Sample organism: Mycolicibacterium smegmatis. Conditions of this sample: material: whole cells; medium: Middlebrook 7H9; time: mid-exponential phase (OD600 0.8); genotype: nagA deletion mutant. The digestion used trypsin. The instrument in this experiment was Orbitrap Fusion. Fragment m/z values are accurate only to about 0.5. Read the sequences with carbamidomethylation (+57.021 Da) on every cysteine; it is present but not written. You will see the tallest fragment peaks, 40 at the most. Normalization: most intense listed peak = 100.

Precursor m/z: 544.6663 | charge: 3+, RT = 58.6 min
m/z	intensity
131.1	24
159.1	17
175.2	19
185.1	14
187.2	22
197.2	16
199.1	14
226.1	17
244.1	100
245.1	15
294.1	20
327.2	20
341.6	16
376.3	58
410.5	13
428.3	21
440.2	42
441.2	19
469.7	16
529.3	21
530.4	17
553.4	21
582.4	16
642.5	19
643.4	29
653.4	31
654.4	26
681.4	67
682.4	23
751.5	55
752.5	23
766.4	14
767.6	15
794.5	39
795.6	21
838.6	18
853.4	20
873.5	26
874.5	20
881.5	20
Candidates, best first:
1. SALRPGVLSPTLPVPK, 99%
PTMs: none
Molecular formula: C75H130N20O20
Calculated mass: 1630.9770 Da
Matched intensity: 62%
Cleavages seen: 10 of 15
Source protein: Methionine aminopeptidase (map, I7FJS2)
Location: 5-20
Precursor neutral mass: 1630.977 Da
Identified fragments:
m/z 131.1: a2
m/z 159.1: b2
m/z 226.1: y2-H2O
m/z 244.1: y2
m/z 376.3: y7++
m/z 428.3: b4
m/z 440.2: y4
m/z 553.4: y5
m/z 582.4: b6
m/z 653.4: a7
m/z 654.4: y6
m/z 681.4: b7
m/z 682.4: b7 isotope
m/z 751.5: y7
m/z 752.5: y7 isotope
m/z 794.5: b8
m/z 795.6: b8 isotope
m/z 838.6: y8
m/z 881.5: b9